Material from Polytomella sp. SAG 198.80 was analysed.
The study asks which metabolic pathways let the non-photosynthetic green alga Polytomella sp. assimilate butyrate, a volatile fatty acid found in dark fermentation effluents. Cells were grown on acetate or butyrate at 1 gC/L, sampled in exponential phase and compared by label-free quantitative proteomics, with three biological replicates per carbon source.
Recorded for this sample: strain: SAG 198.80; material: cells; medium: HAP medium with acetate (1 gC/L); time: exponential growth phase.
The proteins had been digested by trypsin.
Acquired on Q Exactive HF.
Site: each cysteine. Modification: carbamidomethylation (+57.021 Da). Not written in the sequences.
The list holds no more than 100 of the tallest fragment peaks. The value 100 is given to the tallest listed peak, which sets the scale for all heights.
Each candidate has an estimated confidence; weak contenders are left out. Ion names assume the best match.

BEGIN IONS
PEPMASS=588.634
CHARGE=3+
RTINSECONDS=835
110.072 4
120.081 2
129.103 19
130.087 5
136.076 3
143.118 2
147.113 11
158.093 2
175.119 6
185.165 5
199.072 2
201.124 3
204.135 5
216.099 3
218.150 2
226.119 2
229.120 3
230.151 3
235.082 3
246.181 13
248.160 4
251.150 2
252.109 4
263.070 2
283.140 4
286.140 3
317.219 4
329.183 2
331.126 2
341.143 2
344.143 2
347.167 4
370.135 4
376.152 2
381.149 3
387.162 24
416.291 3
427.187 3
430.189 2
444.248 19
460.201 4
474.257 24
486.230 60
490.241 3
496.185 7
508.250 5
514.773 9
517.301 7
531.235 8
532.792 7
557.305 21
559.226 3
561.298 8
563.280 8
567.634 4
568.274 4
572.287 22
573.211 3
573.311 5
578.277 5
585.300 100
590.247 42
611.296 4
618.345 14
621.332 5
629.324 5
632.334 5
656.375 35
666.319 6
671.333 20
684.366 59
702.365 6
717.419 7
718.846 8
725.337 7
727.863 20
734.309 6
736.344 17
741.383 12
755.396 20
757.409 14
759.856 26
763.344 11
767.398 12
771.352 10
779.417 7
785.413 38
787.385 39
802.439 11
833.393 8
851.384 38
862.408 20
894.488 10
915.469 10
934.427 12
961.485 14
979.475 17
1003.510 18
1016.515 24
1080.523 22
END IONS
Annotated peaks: 147.113 is y1; 246.181 is y2; 621.332 is y5; 851.384 is y7; 979.475 is y8; 490.241 is y8++; 1080.523 is y9; 387.162 is b3; 486.230 is b4; 585.300 is b5; 684.366 is b6; 785.413 is b7; 514.773 is b9++; 572.287 is b10++; 759.856 is b13++; 129.103 is y1-H2O; 130.087 is y1-NH3; 444.248 is y4-CH4SO; 787.385 is y7-CH4SO; 370.135 is b3-NH3; 568.274 is b5-NH3; 767.398 is b7-H2O; 563.280 is b10-H2O++; 557.305 is a5; 656.375 is a6; 201.124 is internal-VT; 229.120 is internal-DL; 230.151 is internal-TK; 263.070 is internal-M[Oxidation]D; 344.143 is internal-DDL; 376.152 is internal-DLM[Oxidation]; 460.201 is internal-TKDD
Candidate: RDDVVVTKDDLM[Oxidation]DVK
Estimated probability: 0.99
Modified residues: oxidation on M12; Elemental formula: C73H126N20O28S; Calculated mass: 1762.8771 Da; Matched intensity: 54%; Bonds covered: 10 of 14; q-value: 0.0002; Measured neutral mass: 1762.880 Da; Stretches of unproven order: R1-D3, L11-D13